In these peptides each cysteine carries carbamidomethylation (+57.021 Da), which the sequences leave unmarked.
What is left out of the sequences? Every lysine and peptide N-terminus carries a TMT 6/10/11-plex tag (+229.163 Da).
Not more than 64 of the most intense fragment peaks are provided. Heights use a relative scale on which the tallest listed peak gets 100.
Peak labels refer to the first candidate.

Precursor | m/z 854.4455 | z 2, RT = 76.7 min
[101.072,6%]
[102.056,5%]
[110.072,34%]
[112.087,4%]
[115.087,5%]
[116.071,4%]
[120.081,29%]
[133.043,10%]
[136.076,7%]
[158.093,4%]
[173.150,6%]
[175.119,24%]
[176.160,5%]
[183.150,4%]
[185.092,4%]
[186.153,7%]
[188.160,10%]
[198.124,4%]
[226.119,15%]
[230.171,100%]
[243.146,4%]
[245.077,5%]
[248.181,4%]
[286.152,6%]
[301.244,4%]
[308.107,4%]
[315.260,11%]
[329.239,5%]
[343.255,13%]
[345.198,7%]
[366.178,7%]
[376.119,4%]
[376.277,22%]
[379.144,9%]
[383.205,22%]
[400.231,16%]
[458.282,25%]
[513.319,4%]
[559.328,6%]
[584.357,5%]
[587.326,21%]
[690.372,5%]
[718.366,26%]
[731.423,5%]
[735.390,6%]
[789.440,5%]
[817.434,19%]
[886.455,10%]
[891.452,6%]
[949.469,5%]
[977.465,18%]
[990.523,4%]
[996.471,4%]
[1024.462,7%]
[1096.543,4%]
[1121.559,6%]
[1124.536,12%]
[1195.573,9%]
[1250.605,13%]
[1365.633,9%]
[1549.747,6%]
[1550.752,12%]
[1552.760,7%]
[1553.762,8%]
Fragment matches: 175.119 (y1 +R) | 400.231 (y3 +PQ) | 513.319 (y4 +L) | 584.357 (y5 +A) | 731.423 (y6 +F) | 891.452 (y7 +C) | 990.523 (y8 +V) | 1121.559 (y9 +M) | 1250.605 (y10 +E) | 1365.633 (y11 +D) | 343.255 (b1 +I) | 458.282 (b2 +D) | 587.326 (b3 +E) | 718.366 (b4 +M) | 817.434 (b5 +V) | 977.465 (b6 +C) | 1124.536 (b7 +F) | 1195.573 (b8 +A) | 158.093 (y1-NH3) | 286.152 (y2-NH3) | 383.205 (y3-NH3) | 315.260 (a1) | 559.328 (a3) | 690.372 (a4) | 789.440 (a5) | 949.469 (a6) | 1096.543 (a7) | 198.124 (internal PQ-CO) | 226.119 (internal PQ) | 245.077 (internal DE) | 308.107 (internal CF) | 376.119 (internal DEM) | 379.144 (internal CFA) | 101.072 (imm Q) | 102.056 (imm E) | 112.087 (imm R-NH3) | 120.081 (imm F) | 133.043 (imm C(cam)) | 230.171 (intact tag)
Peptide candidates:
1. IDEMVCFALPQR, probability 99%
Elemental formula: C72[13C]4H123N18[15N]O21S2
Precursor error: +4.5 ppm
Matched intensity: 72%
Backbone bonds with an ion: 10 of 11
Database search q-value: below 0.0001
Residues the ladder does not order: P10-Q11

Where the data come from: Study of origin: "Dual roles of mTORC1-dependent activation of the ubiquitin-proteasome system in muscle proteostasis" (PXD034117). The analysed material came from Mus musculus. Sample conditions: material: skeletal muscle. Cleaved with trypsin. The instrument in this experiment was Q Exactive HF.